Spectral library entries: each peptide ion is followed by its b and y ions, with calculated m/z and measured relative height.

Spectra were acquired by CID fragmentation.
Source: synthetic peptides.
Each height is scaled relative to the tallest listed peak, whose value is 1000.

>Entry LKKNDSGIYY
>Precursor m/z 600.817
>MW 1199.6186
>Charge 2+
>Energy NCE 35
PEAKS
182.081 | 50 (y1)
242.186 | 90 (b2)
343.695 | 40 (b6 2+)
345.145 | 440 (y2)
372.206 | 20 (b7 2+)
428.748 | 50 (b8 2+)
480.227 | 10 (y8 2+)
484.324 | 30 (b4)
510.280 | 1000 (b9 2+)
515.250 | 30 (y4)
544.275 | 80 (y9 2+)
686.383 | 30 (b6)
743.405 | 40 (b7)
831.352 | 20 (y7)
856.489 | 550 (b8)
959.447 | 180 (y8)
1019.552 | 100 (b9)
$$$$

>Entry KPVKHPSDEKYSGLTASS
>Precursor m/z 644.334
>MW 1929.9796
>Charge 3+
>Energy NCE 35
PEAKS
193.082 | 30 (y2)
325.223 | 30 (b3)
365.167 | 20 (y4)
387.735 | 20 (b7 2+)
453.318 | 50 (b4)
509.769 | 30 (b9 2+)
535.272 | 30 (y6)
573.817 | 70 (b10 2+)
590.377 | 110 (b5)
622.304 | 20 (y7)
655.349 | 30 (b11 2+)
671.312 | 220 (y13 2+)
687.430 | 10 (b6)
698.865 | 60 (b12 2+)
727.375 | 20 (b13 2+)
739.842 | 30 (y14 2+)
774.462 | 30 (b7)
783.917 | 380 (b14 2+)
785.368 | 150 (y8)
803.889 | 10 (y15 2+)
834.441 | 350 (b15 2+)
853.423 | 80 (y16 2+)
869.960 | 1000 (b16 2+)
889.489 | 40 (b8)
901.950 | 470 (y17 2+)
913.463 | 190 (y9)
1018.532 | 20 (b9)
1042.505 | 50 (y10)
1157.532 | 20 (y11)
1341.617 | 20 (y13)
$$$$

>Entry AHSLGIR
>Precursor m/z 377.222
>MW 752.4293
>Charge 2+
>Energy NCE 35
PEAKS
175.119 | 60 (y1)
209.103 | 670 (b2)
288.203 | 10 (y2)
296.135 | 90 (b3)
341.703 | 230 (y6 2+)
345.224 | 100 (y3)
409.219 | 20 (b4)
458.309 | 180 (y4)
466.241 | 10 (b5)
545.341 | 1000 (y5)
579.325 | 30 (b6)
$$$$

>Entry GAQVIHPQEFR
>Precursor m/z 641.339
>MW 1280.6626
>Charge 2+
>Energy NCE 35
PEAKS
257.124 | 150 (b3)
322.187 | 220 (y2)
338.674 | 30 (y5 2+)
356.193 | 220 (b4)
407.204 | 70 (y6 2+)
451.230 | 40 (y3)
463.746 | 40 (y7 2+)
469.277 | 140 (b5)
513.280 | 100 (y8 2+)
577.309 | 80 (y9 2+)
579.289 | 60 (y4)
606.336 | 490 (b6)
612.828 | 20 (y10 2+)
676.341 | 940 (y5)
703.389 | 10 (b7)
813.400 | 1000 (y6)
831.447 | 20 (b8)
926.484 | 380 (y7)
960.490 | 210 (b9)
1025.553 | 90 (y8)
1107.558 | 40 (b10)
$$$$

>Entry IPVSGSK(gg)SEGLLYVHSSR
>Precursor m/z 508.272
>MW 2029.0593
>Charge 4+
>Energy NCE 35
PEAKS
211.144 | 50 (b2)
243.625 | 40 (y4 2+)
262.151 | 10 (y2)
293.159 | 30 (y5 2+)
310.213 | 50 (b3)
349.183 | 50 (y3)
374.690 | 60 (y6 2+)
387.540 | 40 (y10 3+)
392.222 | 30 (b7 2+)
397.245 | 40 (b4)
416.551 | 30 (y11 3+)
431.233 | 110 (y7 2+)
435.738 | 70 (b8 2+)
454.266 | 30 (b5)
486.242 | 130 (y4)
487.775 | 90 (y8 2+)
497.263 | 70 (y12 3+)
500.259 | 50 (b9 2+)
516.285 | 190 (y9 2+)
526.274 | 40 (y13 3+)
528.770 | 20 (b10 2+)
541.298 | 30 (b6)
545.281 | 90 (y14 3+)
561.302 | 50 (b15 3+)
574.292 | 300 (y15 3+)
580.807 | 160 (y10 2+)
585.310 | 90 (y5)
590.312 | 30 (b16 3+)
607.315 | 530 (y16 3+)
624.323 | 430 (y11 2+)
639.666 | 1000 (y17 3+)
641.854 | 30 (b12 2+)
723.385 | 20 (b13 2+)
745.392 | 10 (y12 2+)
748.374 | 60 (y6)
783.436 | 10 (b7)
817.418 | 20 (y14 2+)
860.934 | 30 (y15 2+)
861.458 | 60 (y7)
$$$$

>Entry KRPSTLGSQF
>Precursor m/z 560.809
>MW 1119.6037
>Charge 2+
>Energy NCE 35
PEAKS
166.086 | 26 (y1)
285.203 | 250 (b2)
294.145 | 39 (y2)
370.724 | 26 (b7 2+)
381.177 | 39 (y3)
414.240 | 92 (b8 2+)
438.198 | 53 (y4)
469.288 | 263 (b4)
478.270 | 1000 (b9 2+)
496.762 | 13 (y9 2+)
551.282 | 710 (y5)
570.336 | 26 (b5)
652.330 | 26 (y6)
683.420 | 263 (b6)
740.441 | 145 (b7)
827.473 | 132 (b8)
836.415 | 434 (y8)
955.532 | 79 (b9)
992.516 | 66 (y9)
$$$$

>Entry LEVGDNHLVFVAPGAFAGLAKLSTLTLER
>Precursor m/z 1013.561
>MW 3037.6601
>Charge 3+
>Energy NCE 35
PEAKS
366.716 | 20 (y6 2+)
399.224 | 20 (b4)
417.246 | 20 (y3)
514.251 | 20 (b5)
518.293 | 80 (y4)
530.822 | 30 (y9 2+)
562.790 | 30 (b10 2+)
566.340 | 20 (y10 2+)
612.325 | 20 (b11 2+)
622.882 | 30 (y11 2+)
628.294 | 40 (b6)
631.377 | 60 (y5)
647.843 | 20 (b12 2+)
651.393 | 70 (y12 2+)
686.912 | 60 (y13 2+)
696.370 | 30 (b13 2+)
732.425 | 130 (y6)
760.399 | 140 (b15 2+)
765.353 | 140 (b7)
795.964 | 20 (y15 2+)
819.457 | 410 (y7)
824.475 | 30 (y16 2+)
869.452 | 70 (b17 2+)
873.001 | 1000 (y17 2+)
878.437 | 310 (b8)
897.962 | 90 (b18 2+)
908.520 | 560 (y18 2+)
932.541 | 970 (y8)
954.504 | 140 (b19 2+)
958.054 | 280 (y19 2+)
977.505 | 390 (b9)
990.023 | 140 (b20 2+)
1031.588 | 530 (y20 2+)
1054.070 | 70 (b21 2+)
1060.636 | 380 (y9)
1081.123 | 830 (y21 2+)
1110.612 | 190 (b22 2+)
1124.573 | 140 (b10)
1131.673 | 370 (y10)
1137.665 | 380 (y22 2+)
1154.128 | 130 (b23 2+)
1204.652 | 50 (b24 2+)
1206.194 | 120 (y23 2+)
1223.642 | 280 (b11)
1244.757 | 60 (y11)
1261.194 | 40 (b25 2+)
1263.216 | 80 (y24 2+)
1294.679 | 340 (b12)
1301.779 | 230 (y12)
1311.718 | 80 (b26 2+)
1320.729 | 60 (y25 2+)
1349.240 | 70 (y26 2+)
1372.816 | 110 (y13)
1391.732 | 20 (b13)
1398.774 | 70 (y27 2+)
1432.781 | 80 (b28 2+)
1448.753 | 20 (b14)
1463.295 | 10 (y28 2+)
1519.884 | 80 (y14)
1590.921 | 10 (y15)
1647.943 | 20 (y16)
1666.859 | 20 (b16)
1737.896 | 10 (b17)
1744.996 | 70 (y17)
1794.917 | 30 (b18)
1816.033 | 20 (y18)
1908.001 | 20 (b19)
1979.039 | 20 (b20)
$$$$

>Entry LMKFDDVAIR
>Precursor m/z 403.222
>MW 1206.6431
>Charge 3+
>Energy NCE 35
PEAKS
175.119 | 40 (y1)
180.124 | 30 (y3 2+)
187.117 | 20 (b3 2+)
229.658 | 50 (y4 2+)
245.132 | 70 (b2)
260.651 | 20 (b4 2+)
288.203 | 210 (y2)
318.165 | 50 (b5 2+)
359.240 | 1000 (y3)
373.227 | 20 (b3)
375.678 | 210 (b6 2+)
425.212 | 120 (b7 2+)
458.309 | 100 (y4)
460.731 | 30 (b8 2+)
482.267 | 510 (y8 2+)
547.787 | 690 (y9 2+)
573.336 | 40 (y5)
635.322 | 30 (b5)
750.349 | 170 (b6)
835.431 | 30 (y7)
849.417 | 30 (b7)
$$$$